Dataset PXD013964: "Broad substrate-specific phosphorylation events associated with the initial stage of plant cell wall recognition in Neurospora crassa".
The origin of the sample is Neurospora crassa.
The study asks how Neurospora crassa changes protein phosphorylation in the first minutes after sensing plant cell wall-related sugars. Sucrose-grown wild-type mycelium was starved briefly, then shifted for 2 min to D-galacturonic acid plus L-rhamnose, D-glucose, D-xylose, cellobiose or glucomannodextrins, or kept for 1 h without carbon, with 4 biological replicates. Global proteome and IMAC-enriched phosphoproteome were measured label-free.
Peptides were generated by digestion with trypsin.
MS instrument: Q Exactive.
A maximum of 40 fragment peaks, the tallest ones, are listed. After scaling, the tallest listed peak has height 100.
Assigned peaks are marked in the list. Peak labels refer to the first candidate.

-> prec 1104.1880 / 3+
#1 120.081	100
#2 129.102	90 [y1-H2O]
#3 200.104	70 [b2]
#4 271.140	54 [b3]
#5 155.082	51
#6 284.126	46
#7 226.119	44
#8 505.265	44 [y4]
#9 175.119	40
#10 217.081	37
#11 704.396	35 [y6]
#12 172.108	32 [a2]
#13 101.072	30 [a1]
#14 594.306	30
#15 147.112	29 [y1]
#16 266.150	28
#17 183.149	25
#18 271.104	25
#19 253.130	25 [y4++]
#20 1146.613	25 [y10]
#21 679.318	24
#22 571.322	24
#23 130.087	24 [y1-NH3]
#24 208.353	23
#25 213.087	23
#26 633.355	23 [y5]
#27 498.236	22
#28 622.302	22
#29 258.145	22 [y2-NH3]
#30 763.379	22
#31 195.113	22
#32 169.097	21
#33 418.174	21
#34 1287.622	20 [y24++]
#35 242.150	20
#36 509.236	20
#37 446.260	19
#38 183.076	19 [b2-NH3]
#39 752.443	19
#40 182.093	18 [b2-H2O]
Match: QAALS[Phospho]WGATEGQAELKDEQAAEEIAKTEQK
Assignment confidence: good
Modified residues: phosphorylation on S5
Chemical formula: C137H221N38O55P
Precursor error: +0.6 ppm
Bond coverage: 8 of 29
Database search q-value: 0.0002
Precursor neutral mass: 3309.542 Da